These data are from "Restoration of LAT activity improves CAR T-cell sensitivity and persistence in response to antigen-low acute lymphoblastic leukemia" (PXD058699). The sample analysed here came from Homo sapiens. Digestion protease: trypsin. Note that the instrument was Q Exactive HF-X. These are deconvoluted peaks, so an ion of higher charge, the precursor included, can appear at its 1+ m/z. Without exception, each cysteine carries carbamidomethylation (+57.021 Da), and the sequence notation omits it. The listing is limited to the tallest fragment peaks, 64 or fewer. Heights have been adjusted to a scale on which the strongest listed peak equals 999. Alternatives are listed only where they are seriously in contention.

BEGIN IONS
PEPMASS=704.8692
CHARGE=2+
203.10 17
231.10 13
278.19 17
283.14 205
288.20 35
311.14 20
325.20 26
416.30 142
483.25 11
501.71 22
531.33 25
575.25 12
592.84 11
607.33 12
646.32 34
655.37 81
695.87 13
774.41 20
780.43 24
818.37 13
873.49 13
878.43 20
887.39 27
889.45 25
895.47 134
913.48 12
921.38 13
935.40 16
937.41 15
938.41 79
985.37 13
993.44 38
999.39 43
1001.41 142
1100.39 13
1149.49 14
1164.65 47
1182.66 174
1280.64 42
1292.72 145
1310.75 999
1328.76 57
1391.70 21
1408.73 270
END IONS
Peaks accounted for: 416.30 is y3, 531.33 is y4, 774.41 is y7, 873.49 is y8, 878.43 is b8, 993.44 is b9, 325.20 is b3-H3PO4, 780.43 is b8-H3PO4, 895.47 is b9-H3PO4, 1164.65 is b11-H3PO4, 695.87 is parent-H2O(2+), 1408.73 is parent
Shortlist:
#1 RVS[+79.9663]LVGADDLRK | 0.99
Elemental formula: C56H102N19O21P
Calculated mass: 1407.7235 Da
Intensity explained: 25%
Backbone bonds with an ion: 4 of 11
Protein: Protein scribble homolog (SCRIB, Q14160)
Protein positions: 1376-1387
Taxon: Homo sapiens
Observed mass: 1407.724 Da
Stretches of unproven order: R1-L4, G6-D8, L10-K12